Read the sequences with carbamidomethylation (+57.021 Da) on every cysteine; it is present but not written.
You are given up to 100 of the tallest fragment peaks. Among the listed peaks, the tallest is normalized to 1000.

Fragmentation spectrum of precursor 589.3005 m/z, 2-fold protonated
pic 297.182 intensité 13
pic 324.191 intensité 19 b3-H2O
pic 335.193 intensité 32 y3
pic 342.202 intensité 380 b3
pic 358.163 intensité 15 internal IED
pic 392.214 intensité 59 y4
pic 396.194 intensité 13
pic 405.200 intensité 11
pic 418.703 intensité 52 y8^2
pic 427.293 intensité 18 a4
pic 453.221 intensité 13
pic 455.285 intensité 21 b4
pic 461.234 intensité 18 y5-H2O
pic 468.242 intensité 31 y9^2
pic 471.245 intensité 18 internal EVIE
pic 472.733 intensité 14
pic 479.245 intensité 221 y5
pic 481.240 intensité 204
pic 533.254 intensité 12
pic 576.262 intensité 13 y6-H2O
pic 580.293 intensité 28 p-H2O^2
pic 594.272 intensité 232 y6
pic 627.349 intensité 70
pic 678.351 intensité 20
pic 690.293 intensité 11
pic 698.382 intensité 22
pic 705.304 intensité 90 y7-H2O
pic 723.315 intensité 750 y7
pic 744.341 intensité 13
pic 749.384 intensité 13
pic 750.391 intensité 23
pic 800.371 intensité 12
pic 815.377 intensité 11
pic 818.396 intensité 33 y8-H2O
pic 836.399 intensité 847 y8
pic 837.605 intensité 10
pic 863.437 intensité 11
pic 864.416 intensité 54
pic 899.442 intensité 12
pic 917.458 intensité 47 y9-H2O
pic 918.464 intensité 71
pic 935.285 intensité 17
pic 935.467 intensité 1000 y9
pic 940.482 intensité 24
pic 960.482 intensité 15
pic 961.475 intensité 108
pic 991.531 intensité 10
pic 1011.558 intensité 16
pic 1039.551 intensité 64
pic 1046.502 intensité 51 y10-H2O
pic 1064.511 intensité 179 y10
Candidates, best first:
#1 LEVIEDSGSTK 0.99
Mods: none | Theoretical neutral mass: 1176.5874 Da | Intensity explained: 82% | Bond coverage: 8 of 10 | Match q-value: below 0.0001 | Protein's organism: Myxococcus xanthus | Precursor neutral mass: 1176.586 Da | Residues the ladder does not order: S9-K11

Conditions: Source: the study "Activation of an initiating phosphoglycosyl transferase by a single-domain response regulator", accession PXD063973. In terms of species, the sample is from Myxococcus xanthus DK 1622. Recorded for this sample: strain: DK1622 background; material: cells. Protease for the digest: trypsin. Fragmentation by HCD; spectra measured on Orbitrap Exploris 480.